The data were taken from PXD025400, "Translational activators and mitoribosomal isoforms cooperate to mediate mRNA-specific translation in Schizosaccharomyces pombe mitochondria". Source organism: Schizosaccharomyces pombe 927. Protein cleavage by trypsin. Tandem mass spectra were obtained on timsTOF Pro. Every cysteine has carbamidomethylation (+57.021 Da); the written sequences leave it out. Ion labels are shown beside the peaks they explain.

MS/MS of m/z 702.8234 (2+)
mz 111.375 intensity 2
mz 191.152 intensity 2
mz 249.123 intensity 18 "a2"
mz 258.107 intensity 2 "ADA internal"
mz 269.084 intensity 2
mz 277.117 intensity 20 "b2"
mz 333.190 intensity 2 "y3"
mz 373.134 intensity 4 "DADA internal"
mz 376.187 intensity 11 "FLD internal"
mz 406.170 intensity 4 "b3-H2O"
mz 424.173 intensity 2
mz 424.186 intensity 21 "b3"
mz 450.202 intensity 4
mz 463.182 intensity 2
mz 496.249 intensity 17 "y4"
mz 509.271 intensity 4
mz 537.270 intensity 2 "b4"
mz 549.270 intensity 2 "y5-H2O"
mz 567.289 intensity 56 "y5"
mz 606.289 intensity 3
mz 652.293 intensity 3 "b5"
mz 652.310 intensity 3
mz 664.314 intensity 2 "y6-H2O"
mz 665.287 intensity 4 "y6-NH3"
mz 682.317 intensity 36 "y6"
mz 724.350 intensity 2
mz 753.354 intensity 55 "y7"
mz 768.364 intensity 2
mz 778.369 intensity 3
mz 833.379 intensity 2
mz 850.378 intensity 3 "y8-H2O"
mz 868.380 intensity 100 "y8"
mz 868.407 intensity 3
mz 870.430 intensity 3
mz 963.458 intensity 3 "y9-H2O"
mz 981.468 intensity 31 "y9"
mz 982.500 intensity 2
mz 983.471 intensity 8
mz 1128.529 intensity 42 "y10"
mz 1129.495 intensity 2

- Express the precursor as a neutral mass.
  1403.632 Da, calculated as (m/z − 1.00728) × 2.

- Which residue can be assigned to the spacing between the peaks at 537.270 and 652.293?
  Observed 115.023, residue mass 115.027, matched to aspartate (D).

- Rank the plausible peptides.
  FEFLDADAYASR
Confidence: secure, 99%

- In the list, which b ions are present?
  b2, b3, b4 and b5.

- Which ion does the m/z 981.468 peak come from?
  The signal at m/z 981.468 is annotated y9: the last 9 residues (LDADAYASR), charge 1+.

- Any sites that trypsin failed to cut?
  No site was missed.

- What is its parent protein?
  Alpha-1,2-galactosyltransferase (gma12, Q09174), residues 142 to 153.